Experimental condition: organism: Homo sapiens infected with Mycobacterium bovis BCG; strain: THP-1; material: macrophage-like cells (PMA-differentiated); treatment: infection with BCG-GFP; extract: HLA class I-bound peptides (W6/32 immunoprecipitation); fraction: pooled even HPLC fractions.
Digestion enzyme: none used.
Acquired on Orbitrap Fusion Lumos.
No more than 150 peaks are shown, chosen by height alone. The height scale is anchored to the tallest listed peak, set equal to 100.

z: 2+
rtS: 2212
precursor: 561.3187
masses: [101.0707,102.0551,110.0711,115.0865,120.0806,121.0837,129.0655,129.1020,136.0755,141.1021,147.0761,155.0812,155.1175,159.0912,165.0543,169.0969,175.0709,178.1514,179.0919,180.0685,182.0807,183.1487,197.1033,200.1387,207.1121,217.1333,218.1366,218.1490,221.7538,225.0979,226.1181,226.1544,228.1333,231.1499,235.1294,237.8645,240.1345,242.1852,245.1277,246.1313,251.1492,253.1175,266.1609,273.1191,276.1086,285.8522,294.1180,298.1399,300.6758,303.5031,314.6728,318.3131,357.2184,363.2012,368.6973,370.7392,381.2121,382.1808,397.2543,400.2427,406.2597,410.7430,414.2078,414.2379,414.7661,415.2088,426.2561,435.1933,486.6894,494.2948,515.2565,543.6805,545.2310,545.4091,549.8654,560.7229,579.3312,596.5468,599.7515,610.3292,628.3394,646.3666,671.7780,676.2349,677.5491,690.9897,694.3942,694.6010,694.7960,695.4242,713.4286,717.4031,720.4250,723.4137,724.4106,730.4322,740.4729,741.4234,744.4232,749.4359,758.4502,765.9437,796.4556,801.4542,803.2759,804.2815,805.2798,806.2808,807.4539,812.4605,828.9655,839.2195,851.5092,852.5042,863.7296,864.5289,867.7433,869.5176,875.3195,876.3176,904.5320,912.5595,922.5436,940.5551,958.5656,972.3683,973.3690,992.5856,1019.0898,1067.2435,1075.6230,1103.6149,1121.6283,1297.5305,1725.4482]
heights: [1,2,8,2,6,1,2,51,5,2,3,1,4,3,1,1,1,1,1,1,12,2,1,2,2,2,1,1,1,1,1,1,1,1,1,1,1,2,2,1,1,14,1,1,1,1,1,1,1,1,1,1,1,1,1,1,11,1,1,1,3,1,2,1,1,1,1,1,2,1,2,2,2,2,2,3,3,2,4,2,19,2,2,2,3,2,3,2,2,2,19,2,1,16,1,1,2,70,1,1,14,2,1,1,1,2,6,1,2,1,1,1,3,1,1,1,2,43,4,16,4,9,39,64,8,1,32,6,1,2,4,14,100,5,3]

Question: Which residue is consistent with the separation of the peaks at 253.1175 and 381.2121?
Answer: Observed 128.0946, residue mass 128.0950, matched to lysine (K).

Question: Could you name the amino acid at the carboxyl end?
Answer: Residue: tyrosine (Y).

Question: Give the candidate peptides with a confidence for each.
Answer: EQRTLIKAY, probability 0.99

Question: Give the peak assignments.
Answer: 101.07 [Imm-Q]; 102.06 [a1]; 136.08 [Imm-Y]; 182.08 [y1]; 200.14 [int KA]; 242.19 [int IK]; 253.12 [y2]; 314.67 [b5²⁺]; 363.20 [y3-H2O]; 381.21 [y3]; 414.21 [b3]; 415.21 [b3 M+1]; 426.26 [b7-H2O²⁺]; 494.29 [y4]; 515.26 [b4]; 610.33 [b5-H2O]; 628.34 [b5]; 713.43 [a6]; 723.41 [b6-H2O]; 724.41 [b6-H2O M+1]; 741.42 [b6]; 851.51 [b7-H2O]; 864.53 [y7]; 869.52 [b7]; 912.56 [a8]; 922.54 [b8-H2O]; 940.56 [b8]; 992.59 [y8]; 1121.63 [p]